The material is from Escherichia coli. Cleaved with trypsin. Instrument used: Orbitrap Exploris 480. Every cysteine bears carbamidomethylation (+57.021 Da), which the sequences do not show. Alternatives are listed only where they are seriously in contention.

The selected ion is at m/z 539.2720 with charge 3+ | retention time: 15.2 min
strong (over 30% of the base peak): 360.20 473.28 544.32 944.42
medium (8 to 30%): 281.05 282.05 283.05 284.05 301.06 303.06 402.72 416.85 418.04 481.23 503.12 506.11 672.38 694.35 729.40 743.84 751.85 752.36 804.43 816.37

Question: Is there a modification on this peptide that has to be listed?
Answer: Yes, modified as follows: deamidation on N2.

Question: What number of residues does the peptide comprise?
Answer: 16 residues in total.

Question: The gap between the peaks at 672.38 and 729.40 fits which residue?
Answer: They sit 57.02 apart, and that matches glycine (G) (residue mass 57.02).

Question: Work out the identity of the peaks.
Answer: 360.20 (y3); 473.28 (y4); 544.32 (y5); 672.38 (y6); 694.35 (y14 2+); 729.40 (y7); 751.85 (y15 2+); 752.36 (y15 2+ isotope); 816.37 (b8); 944.42 (b10)

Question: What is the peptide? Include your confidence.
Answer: IN(deam)SAKDDAAGQAIANR [very high, 98%]

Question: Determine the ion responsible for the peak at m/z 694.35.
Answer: Ion: y14 2+. m/z: 694.35. Corresponds to the last 14 residues (SAKDDAAGQAIANR), charge 2+.

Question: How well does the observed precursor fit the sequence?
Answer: Theoretical m/z = 539.2727, thus error = -1.2 ppm.

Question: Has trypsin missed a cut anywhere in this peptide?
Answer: Missed cleavages: 1; C-terminal to K5.